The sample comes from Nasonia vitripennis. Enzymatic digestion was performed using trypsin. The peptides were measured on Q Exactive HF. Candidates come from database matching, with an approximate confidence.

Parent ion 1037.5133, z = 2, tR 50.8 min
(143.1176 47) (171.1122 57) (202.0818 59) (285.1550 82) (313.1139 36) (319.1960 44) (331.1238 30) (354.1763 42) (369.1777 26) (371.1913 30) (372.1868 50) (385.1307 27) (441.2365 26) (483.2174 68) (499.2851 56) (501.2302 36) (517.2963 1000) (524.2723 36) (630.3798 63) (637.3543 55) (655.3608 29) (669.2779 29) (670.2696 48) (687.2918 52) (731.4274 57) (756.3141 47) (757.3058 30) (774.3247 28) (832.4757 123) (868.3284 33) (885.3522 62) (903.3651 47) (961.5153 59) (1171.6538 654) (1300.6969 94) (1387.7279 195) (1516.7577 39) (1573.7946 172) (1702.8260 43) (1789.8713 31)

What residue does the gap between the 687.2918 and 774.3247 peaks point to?
A gap of 87.0329 fits serine (S), residue mass 87.0320.

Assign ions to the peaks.
319.1960 is y3 +TAK, 517.2963 is y5 +PT, 630.3798 is y6 +I, 731.4274 is y7 +T, 832.4757 is y8 +T, 961.5153 is y9 +E, 1171.6538 is y11 +PL, 1300.6969 is y12 +E, 1387.7279 is y13 +S, 1516.7577 is y14 +E, 1573.7946 is y15 +G, 1702.8260 is y16 +E, 1789.8713 is y17 +S, 171.1122 is b2 +AV, 285.1550 is b3 +N, 372.1868 is b4 +S, 501.2302 is b5 +E, 687.2918 is b7 +GE, 774.3247 is b8 +S, 903.3651 is b9 +E, 499.2851 is y5-18, 354.1763 is b4-18, 483.2174 is b5-18, 669.2779 is b7-18, 670.2696 is b7-17, 756.3141 is b8-18, 885.3522 is b9-18, 143.1176 is a2, 202.0818 is int. NS, 313.1139 is int. NSE-18, 331.1238 is int. NSE, 371.1913 is int. PTTA, 441.2365 is int. PLET, 655.3608 is int. PLETTI

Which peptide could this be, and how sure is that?
AVNSEGESEPLETTIPTTAK - 0.99